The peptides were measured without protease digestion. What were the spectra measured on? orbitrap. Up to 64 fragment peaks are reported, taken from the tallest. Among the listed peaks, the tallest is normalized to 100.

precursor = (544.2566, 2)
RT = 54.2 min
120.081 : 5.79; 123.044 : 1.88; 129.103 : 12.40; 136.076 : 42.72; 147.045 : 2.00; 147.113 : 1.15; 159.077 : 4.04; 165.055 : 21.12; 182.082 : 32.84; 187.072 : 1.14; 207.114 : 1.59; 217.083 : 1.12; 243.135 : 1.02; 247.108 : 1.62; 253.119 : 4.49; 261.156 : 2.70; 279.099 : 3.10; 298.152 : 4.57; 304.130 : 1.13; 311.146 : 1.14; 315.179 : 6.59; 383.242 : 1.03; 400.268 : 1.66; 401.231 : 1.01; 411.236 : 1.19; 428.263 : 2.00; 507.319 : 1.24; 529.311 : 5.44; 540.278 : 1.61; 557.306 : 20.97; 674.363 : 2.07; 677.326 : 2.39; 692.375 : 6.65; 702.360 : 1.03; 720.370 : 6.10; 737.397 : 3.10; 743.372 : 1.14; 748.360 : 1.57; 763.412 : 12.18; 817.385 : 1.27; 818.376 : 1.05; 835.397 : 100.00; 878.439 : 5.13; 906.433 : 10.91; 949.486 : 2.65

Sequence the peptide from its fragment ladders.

In neutral form, the 2+ precursor at m/z 544.2566 has a mass of 1086.499 Da.

b ions: N-terminus first, starting mass one proton (1.007):
b2 159.077: +158.070 = tentatively A + S, or G + T, order unknown
b3 315.179: +156.102 = R
b4 428.263: +113.084 = L/I
b5 557.306: +129.043 = E
b6 720.370: +163.064 = Y
b7 835.397: +115.027 = D
b8 906.433: +71.036 = A
Step from the last b ion to MH+ less water: 163.06 = Y

That gives <gap 158.070>RLEYDAY; these steps do not settle the rest. L is written for L/I.

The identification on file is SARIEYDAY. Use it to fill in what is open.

158.070 Da is SA, whose residues add up to 158.069.
The peptide's calculated mass is 1086.498 Da.

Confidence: 0.99
Identified fragments:
136.08	immonium Y
159.08	b2
182.08	y1
187.07	int. DA
243.14	int. IE
253.12	y2
279.10	int. YD
298.15	b3-NH3
315.18	b3
400.27	a4
411.24	b4-NH3
428.26	b4
529.31	a5
540.28	b5-NH3
557.31	b5
692.38	a6
702.36	b6-H2O
720.37	b6
817.39	b7-H2O
818.38	b7-NH3
835.40	b7
878.44	a8
906.43	b8